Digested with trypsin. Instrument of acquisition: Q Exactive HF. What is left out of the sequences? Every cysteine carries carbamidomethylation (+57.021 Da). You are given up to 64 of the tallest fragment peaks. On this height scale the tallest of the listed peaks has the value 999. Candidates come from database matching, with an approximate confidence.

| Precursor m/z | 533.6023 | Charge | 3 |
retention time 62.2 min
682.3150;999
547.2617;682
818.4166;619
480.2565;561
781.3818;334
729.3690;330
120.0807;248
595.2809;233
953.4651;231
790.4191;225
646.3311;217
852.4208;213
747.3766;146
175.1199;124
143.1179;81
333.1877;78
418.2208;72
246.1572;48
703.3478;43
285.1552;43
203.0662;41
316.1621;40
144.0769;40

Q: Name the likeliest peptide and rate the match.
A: RFNEVTAVSDFSAR 0.99

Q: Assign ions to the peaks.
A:
ion	m/z
imm(F)	120.0807
b2-NH3++	144.0769
y1	175.1199
int. SD	203.0662
y2	246.1572
y3-NH3	316.1621
y3	333.1877
b3	418.2208
y4	480.2565
b4	547.2617
y5	595.2809
b5	646.3311
y6	682.3150
b6-H2O	729.3690
b6	747.3766
y7	781.3818
a7	790.4191
b7	818.4166
y8	852.4208
y9	953.4651

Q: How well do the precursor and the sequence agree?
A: Calculation gives m/z 533.6022, hence an error of +0.1 ppm.

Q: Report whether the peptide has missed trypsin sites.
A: 1; cleavage was missed after R1.

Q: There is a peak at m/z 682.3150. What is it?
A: m/z 682.3150 is y6: the last 6 residues (SDFSAR), charge 1+.